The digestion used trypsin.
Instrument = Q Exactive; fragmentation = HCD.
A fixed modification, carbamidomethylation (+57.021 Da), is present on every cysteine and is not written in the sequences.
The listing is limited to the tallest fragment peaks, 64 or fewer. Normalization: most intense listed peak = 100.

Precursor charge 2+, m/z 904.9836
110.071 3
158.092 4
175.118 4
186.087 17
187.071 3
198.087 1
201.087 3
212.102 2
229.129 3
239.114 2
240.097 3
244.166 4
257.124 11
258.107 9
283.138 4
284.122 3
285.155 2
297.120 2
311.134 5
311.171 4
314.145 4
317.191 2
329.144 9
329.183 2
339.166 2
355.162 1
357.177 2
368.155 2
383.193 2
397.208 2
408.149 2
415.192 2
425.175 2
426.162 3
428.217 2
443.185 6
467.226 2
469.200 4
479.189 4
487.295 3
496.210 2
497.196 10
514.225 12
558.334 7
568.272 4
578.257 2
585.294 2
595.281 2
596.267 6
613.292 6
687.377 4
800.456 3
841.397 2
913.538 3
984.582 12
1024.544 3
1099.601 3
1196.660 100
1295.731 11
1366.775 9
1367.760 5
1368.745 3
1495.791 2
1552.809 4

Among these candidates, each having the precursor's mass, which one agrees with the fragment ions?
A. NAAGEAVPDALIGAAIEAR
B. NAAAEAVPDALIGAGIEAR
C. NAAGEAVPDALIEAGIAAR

C, i.e. NAAGEAVPDALIEAGIAAR. b and y ion matches: 17 for A, 4 for B and 20 for C.

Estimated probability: 99%
What each peak is:
  1196.660 y12+
  186.087 b2+
  984.582 y10+
  514.225 b6+
  1295.731 y13+
  257.124 b3+
  497.196 b6-NH3+
  329.144 internal-AAGE
  258.107 internal-AGE
  1366.775 y14+
  558.334 y6+
  613.292 b7+
  596.267 b7-NH3+
  443.185 b5+
  158.092 a2+
  175.118 y1+
  314.145 b4+
  1552.809 y16+
  687.377 y7+
  240.097 b3-NH3+
  201.087 internal-EA
  229.129 a3+
  1099.601 y11+
  426.162 b5-NH3+
  800.456 y8+
  187.071 internal-GE
  913.538 y9+
  284.122 internal-PDA
  487.295 y5+
  595.281 b7-H2O+
  1495.791 y15+
  317.191 y3+
  383.193 internal-AVPD
  496.210 b6-H2O+
  239.114 b3-H2O+
  297.120 b4-NH3+
  585.294 a7+
  415.192 a5+
  425.175 b5-H2O+
  357.177 internal-GEAV
  397.208 internal-EAVP